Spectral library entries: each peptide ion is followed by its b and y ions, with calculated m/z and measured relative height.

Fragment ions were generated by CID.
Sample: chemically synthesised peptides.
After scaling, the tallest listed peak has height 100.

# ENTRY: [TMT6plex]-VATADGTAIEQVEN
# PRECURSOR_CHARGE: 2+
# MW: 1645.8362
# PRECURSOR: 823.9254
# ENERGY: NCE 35
peak	m/z (Th)	RA [%]	Ion
1	1385.747	29	b12
2	1318.612	8	y13
3	1286.679	24	b11
4	1247.575	8	y12
5	1158.620	33	b10
6	1146.527	4	y11
7	1075.490	10	y10
8	1029.578	100	b9
9	960.463	6	y9
10	916.494	37	b8
11	903.442	4	y8
12	845.457	22	b7
13	802.394	31	y7
14	744.409	10	b6
15	731.357	22	y6
16	687.387	14	b5
17	618.273	31	y5
18	572.361	14	b4
19	501.323	8	b3
20	489.230	10	y4
21	400.276	8	b2
22	361.172	10	y3
23	329.239	6	b1
24	262.103	6	y2
$$$$

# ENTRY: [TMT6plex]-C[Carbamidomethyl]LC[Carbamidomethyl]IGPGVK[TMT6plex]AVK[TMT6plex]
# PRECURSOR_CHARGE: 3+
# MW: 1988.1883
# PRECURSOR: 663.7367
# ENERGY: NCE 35
peak	m/z (Th)	RA [%]	Ion
1	1443.822	2	b9
2	1213.803	8	y8
3	1156.782	4	y7
4	1086.564	9	b8
5	1059.729	6	y6
6	1002.708	6	y5
7	987.495	6	b7
8	930.474	6	b6
9	903.639	13	y4
10	833.421	25	b5
11	807.467	53	b11(2+)
12	800.505	51	y11(2+)
13	776.400	26	b4
14	757.933	26	b10(2+)
15	743.963	51	y10(2+)
16	722.414	47	b9(2+)
17	607.405	100	y8(2+)
18	578.895	72	y7(2+)
19	546.381	30	y3
20	530.368	36	y6(2+)
21	503.285	21	b2
22	501.857	11	y5(2+)
23	475.344	15	y2
24	452.323	28	y4(2+)
25	390.201	21	b1
26	376.276	51	y1
27	238.176	2	y2(2+)
$$$$

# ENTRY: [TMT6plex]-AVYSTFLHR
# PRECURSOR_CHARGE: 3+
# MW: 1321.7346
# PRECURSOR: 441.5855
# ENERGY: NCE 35
peak	m/z (Th)	RA [%]	Ion
1	1011.571	5	b7
2	898.487	13	b6
3	760.410	9	y6
4	751.419	36	b5
5	673.378	22	y5
6	650.371	26	b4
7	574.819	19	b8(2+)
8	572.330	72	y4
9	563.339	56	b3
10	511.775	12	y8(2+)
11	462.240	4	y7(2+)
12	425.262	100	y3
13	400.276	44	b2
14	380.709	20	y6(2+)
15	337.193	26	y5(2+)
16	312.178	51	y2
17	301.207	4	b1
18	286.669	35	y4(2+)
19	213.135	7	y3(2+)
20	175.119	17	y1
21	156.593	5	y2(2+)
$$$$

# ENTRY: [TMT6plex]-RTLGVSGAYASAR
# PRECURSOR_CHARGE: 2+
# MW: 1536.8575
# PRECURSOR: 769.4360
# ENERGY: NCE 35
peak	m/z (Th)	RA [%]	Ion
1	1363.753	50	b12
2	1292.716	13	b11
3	1205.684	17	b10
4	1152.601	100	y12
5	1134.647	37	b9
6	1051.553	44	y11
7	971.584	17	b8
8	938.469	33	y10
9	900.546	6	b7
10	881.448	9	y9
11	843.525	6	b6
12	782.379	18	y8
13	756.493	12	b5
14	695.347	21	y7
15	682.380	53	b12(2+)
16	657.424	9	b4
17	646.862	59	b11(2+)
18	638.326	47	y6
19	603.346	49	b10(2+)
20	600.403	4	b3
21	576.804	5	y12(2+)
22	567.827	22	b9(2+)
23	567.289	33	y5
24	526.280	3	y11(2+)
25	487.319	6	b2
26	486.295	24	b8(2+)
27	469.738	9	y10(2+)
28	450.777	6	b7(2+)
29	441.227	1	y9(2+)
30	404.225	13	y4
31	386.271	23	b1
32	333.188	4	y3
33	246.156	1	y2
$$$$

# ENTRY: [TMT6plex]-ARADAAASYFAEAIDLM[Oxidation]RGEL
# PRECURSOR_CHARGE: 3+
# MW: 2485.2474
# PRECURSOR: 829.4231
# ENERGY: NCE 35
peak	m/z (Th)	RA [%]	Ion
1	1453.727	2	b12
2	1380.683	3	y12
3	1324.685	3	b11
4	1253.648	4	b10
5	1233.614	8	y11
6	1178.084	9	b20(2+)
7	1162.577	8	y10
8	1113.562	5	b19(2+)
9	1106.579	7	b9
10	1093.531	4	y20(2+)
11	1085.052	5	b18(2+)
12	1033.535	21	y9
13	1015.480	6	y19(2+)
14	1007.001	7	b17(2+)
15	979.962	5	y18(2+)
16	962.498	17	y8
17	943.516	8	b8
18	933.483	15	b16(2+)
19	886.930	3	y16(2+)
20	876.941	25	b15(2+)
21	856.484	7	b7
22	851.411	3	y15(2+)
23	849.413	23	y7
24	819.428	11	b14(2+)
25	815.893	8	y14(2+)
26	785.447	100	b6
27	772.377	16	y13(2+)
28	762.886	80	b13(2+)
29	734.387	16	y6
30	727.367	73	b12(2+)
31	714.410	7	b5
32	690.845	4	y12(2+)
33	662.846	39	b11(2+)
34	643.372	7	b4
35	627.327	33	b10(2+)
36	621.302	7	y5
37	581.792	3	y10(2+)
38	553.793	11	b9(2+)
39	528.346	2	b3
40	517.271	2	y9(2+)
41	474.267	6	y4
42	472.262	5	b8(2+)
43	457.308	2	b2
44	428.746	3	b7(2+)
45	357.708	1	b5(2+)
46	322.190	5	b4(2+)
47	301.207	1	b1
$$$$

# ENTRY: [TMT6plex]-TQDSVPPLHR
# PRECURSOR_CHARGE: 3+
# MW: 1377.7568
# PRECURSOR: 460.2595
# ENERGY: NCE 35
peak	m/z (Th)	RA [%]	Ion
1	760.404	34	b5
2	661.335	13	b4
3	619.367	45	y5
4	602.830	3	b9(2+)
5	574.303	4	b3
6	522.315	12	y4
7	425.262	1	y3
8	403.238	2	y7(2+)
9	359.722	1	y6(2+)
10	331.218	5	b1
11	310.187	100	y5(2+)
12	261.661	3	y4(2+)
13	175.119	2	y1
$$$$

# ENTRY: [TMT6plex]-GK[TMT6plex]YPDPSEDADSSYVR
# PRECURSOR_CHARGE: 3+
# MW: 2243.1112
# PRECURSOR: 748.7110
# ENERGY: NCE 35
peak	m/z (Th)	RA [%]	Ion
1	1225.533	30	y11
2	1035.507	2	b15(2+)
3	1019.593	1	b5
4	860.925	1	b12(2+)
5	817.409	7	b11(2+)
6	797.379	3	y7
7	724.377	5	b9(2+)
8	611.315	6	y5
9	558.826	2	b6(2+)
10	510.300	100	b5(2+)
11	404.260	2	b3(2+)
$$$$

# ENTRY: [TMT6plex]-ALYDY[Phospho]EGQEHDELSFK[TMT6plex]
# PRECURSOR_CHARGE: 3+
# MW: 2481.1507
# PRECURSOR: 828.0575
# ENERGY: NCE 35
peak	m/z (Th)	RA [%]	Ion
1	1418.711	2	y10
2	1378.577	32	b9
3	1361.690	4	y9
4	1249.534	21	b8
5	1233.631	4	y8
6	1121.475	10	b7
7	1104.589	16	y7
8	1091.483	11	y15(2+)
9	1064.454	39	b6
10	1053.948	5	b15(2+)
11	1034.941	16	y14(2+)
12	980.414	7	b14(2+)
13	967.530	62	y6
14	953.409	8	y13(2+)
15	936.898	78	b13(2+)
16	935.411	9	b5
17	895.895	43	y12(2+)
18	880.356	100	b12(2+)
19	852.503	49	y5
20	815.835	67	b11(2+)
21	774.381	8	y11(2+)
22	758.321	49	b10(2+)
23	723.460	58	y4
24	709.859	28	y10(2+)
25	692.382	60	b4
26	681.349	3	y9(2+)
27	617.319	6	y8(2+)
28	610.376	97	y3
29	577.355	13	b3
30	552.798	37	y7(2+)
31	523.344	36	y2
32	414.291	14	b2
33	376.276	31	y1
34	301.207	8	b1
$$$$